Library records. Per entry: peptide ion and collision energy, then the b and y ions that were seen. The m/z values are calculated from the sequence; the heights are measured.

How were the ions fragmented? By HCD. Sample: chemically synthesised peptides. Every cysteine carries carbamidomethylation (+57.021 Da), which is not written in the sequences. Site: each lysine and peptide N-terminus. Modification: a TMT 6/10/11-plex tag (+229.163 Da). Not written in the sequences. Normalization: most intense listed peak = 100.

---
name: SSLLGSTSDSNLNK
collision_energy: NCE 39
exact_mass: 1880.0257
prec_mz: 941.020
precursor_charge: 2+
mz_values: [317.202,376.276,404.234,490.319,517.318,603.403,630.402,687.424,717.446,774.456,804.478,875.504,919.505,962.536,1006.537,1077.562,1107.584,1164.595,1194.616,1251.638,1278.637,1364.722,1391.722,1564.838]
intensity_values: [36,42,77,55,100,25,55,25,10,17,46,8,12,5,10,24,8,5,7,22,8,9,4,2]
assignment: ["b1","y1","b2","y2","b3","y3","b4","b5","y4","b6","y5","b7","y6","b8","y7","b9","y8","b10","y9","y10","b11","y11","b12","y13"]

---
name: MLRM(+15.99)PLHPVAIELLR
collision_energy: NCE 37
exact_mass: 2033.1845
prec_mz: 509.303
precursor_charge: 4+
mz_values: [175.119,288.203,315.702,361.211,375.547,389.219,401.287,407.898,419.927,437.746,440.921,455.790,464.600,474.295,494.288,524.319,530.330,562.817,629.388,630.396,643.414,660.878,696.396,714.451,813.519,910.572,987.568]
intensity_values: [24,4,6,2,7,6,17,3,2,1,6,12,8,2,26,1,36,100,2,1,27,3,4,99,18,8,1]
assignment: ["y1","y2","b3^2","b1","b7^3","b4^2","y3","b8^3","y11^3","b5^2","b9^3","y8^2","b10^3","b2","b6^2","y9^2","y4","b7^2","y11^2","b3","y5","b9^2","b10^2","y6","y7","y8","b6"]

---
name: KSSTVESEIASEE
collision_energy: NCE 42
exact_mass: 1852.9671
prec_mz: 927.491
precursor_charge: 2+
mz_values: [148.060,277.103,364.135,545.829,587.428,589.345,653.866,674.460,710.408,745.927,761.492,862.540,961.608,1090.651,1177.683,1306.725]
intensity_values: [11,2,2,100,16,65,57,5,4,1,6,10,6,9,6,8]
assignment: ["y1","y2","y3","b6^2","b1","b7^2","b8^2","b2","b9^2","b10^2","b3","b4","b5","b6","b7","b8"]

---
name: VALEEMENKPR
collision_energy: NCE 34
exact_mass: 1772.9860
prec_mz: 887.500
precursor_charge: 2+
mz_values: [175.119,272.172,329.239,400.276,513.360,642.402,723.385,743.473,751.918,771.445,1003.556,1031.528,1132.598,1261.641,1374.725,1445.762,1599.882]
intensity_values: [29,35,100,68,35,38,17,58,25,39,32,25,30,38,39,89,19]
assignment: ["y1","y2","b1","b2","b3","b4","y10^2","y4","b9^2","b5","y6","b7","y7","y8","y9","y10","b10"]

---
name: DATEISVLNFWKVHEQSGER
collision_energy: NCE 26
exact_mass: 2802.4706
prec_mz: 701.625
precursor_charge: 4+
mz_values: [421.691,620.330,646.325,649.854,682.364,700.395,705.316,742.894,743.409,759.409,816.428,842.375,846.441,873.450,929.992,945.509,1023.042]
intensity_values: [20,40,60,40,40,20,20,60,80,20,40,20,40,100,40,20,20]
assignment: ["y7^2","y13^3","b4","y9^2","y15^3","b14^3","y6","y10^2","b15^3","b5","y11^2","y7","b6","y12^2","y13^2","b7","y15^2"]